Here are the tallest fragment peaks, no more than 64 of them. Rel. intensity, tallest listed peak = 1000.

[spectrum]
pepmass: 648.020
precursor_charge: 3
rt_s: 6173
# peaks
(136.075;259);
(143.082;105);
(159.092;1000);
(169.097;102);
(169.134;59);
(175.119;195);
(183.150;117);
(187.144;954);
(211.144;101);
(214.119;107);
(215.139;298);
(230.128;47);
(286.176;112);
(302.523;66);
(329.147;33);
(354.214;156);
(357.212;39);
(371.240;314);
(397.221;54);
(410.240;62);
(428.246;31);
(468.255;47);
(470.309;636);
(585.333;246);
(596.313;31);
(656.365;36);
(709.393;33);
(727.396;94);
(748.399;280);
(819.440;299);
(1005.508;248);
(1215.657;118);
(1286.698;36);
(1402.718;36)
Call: TIAAAIDAPLWAYDVPVR (0.99)
Mods: none; Chemical formula: C91H140N22O25; Theoretical neutral mass: 1941.0360 Da; Backbone bonds with an ion: 13 of 17; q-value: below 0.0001; Observed mass: 1941.038 Da
Explained peaks:
175.119  y1
371.240  y3
470.309  y4
585.333  y5
748.399  y6
819.440  y7
1005.508  y8
1215.657  y10
1286.698  y11
215.139  b2
286.176  b3
357.212  b4
428.246  b5
656.365  b7
727.396  b8
354.214  y3-NH3
410.240  b5-H2O
709.393  b8-H2O
187.144  a2
143.082  int AA
169.097  int AP
183.150  int PL-CO
211.144  int PL
214.119  int AAA
397.221  int PLW
136.075  immonium Y
159.092  immonium W

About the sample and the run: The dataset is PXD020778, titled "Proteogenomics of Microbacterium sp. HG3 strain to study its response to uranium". The sample derives from Microbacterium sp. Conditions of this sample: strain: HG3. Proteolytic enzyme: trypsin. Acquired on Q Exactive HF.